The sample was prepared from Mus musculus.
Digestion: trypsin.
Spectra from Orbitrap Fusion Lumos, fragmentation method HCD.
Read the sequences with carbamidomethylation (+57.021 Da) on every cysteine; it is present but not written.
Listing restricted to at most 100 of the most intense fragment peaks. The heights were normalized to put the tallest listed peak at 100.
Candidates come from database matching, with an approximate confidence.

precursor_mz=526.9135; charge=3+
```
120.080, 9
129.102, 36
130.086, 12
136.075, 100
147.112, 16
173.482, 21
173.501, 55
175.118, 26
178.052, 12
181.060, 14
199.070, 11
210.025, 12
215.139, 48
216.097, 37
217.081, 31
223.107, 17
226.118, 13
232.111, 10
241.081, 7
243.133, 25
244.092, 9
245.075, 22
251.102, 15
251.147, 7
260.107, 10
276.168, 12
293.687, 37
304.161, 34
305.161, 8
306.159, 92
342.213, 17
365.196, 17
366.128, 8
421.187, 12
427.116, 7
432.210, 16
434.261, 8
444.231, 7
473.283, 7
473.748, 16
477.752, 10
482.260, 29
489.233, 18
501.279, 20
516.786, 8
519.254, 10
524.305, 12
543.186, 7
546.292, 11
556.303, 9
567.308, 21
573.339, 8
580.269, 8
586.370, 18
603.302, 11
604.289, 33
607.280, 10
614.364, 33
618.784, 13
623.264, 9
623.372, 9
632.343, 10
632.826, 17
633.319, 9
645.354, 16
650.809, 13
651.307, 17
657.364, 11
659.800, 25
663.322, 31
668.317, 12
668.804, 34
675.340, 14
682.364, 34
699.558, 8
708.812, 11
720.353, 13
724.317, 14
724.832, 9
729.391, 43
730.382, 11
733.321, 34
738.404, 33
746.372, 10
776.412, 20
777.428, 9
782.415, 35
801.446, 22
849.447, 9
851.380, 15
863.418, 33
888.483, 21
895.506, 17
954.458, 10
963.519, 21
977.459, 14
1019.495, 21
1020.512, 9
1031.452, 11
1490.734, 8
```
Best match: IEEGMDQINKDMR (0.99)
PTMs: none; Molecular formula: C63H107N19O24S2; Precursor mass error: +0.6 ppm; Cleavages seen: 9 of 12; From protein: Synaptosomal-associated protein 23 (Snap23, O09044); Residues: 55-67; Observed mass: 1577.719 Da
Fragment ions: 175.118 is y1; 215.139 is a2; 243.133 is b2; 306.159 is y2; 421.187 is y3; 444.231 is y7-NH3++; 604.289 is y10++; 659.800 is y11-H2O++; 663.322 is y5; 668.804 is y11++; 724.317 is y12-H2O++; 733.321 is y12++; 776.412 is y6; 1019.495 is y8